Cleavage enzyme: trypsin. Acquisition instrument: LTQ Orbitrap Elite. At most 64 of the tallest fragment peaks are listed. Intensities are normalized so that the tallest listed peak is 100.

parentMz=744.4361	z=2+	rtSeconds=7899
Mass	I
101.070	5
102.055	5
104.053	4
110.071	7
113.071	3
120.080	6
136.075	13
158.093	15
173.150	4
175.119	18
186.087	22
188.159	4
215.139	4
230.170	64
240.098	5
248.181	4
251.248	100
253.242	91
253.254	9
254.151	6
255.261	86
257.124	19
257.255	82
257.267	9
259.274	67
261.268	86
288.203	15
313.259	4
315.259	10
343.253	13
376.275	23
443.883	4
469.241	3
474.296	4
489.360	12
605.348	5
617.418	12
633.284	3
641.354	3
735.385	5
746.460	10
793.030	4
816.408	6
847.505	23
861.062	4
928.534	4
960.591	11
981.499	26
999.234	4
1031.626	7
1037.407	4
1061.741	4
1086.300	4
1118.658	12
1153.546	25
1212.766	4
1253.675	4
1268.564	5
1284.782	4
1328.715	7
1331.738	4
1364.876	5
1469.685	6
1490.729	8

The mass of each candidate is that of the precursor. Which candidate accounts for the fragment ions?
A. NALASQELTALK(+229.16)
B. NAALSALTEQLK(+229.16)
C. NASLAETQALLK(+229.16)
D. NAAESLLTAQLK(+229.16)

The answer is NAALSALTEQLK(+229.16), option B. Matched b and y fragment ions: 5 for A, 11 for B, 4 for C and 5 for D.

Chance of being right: 0.99
Fragment matches:
- 101.070: immonium Q
- 102.055: immonium E
- 158.093: a2
- 186.087: b2
- 230.170: tag ion
- 240.098: b3-17
- 257.124: b3
- 376.275: y1
- 489.360: y2
- 617.418: y3
- 641.354: b7
- 746.460: y4
- 847.505: y5
- 960.591: y6
- 981.499: b10-18
- 1031.626: y7
- 1118.658: y8
- 1284.782: y10-18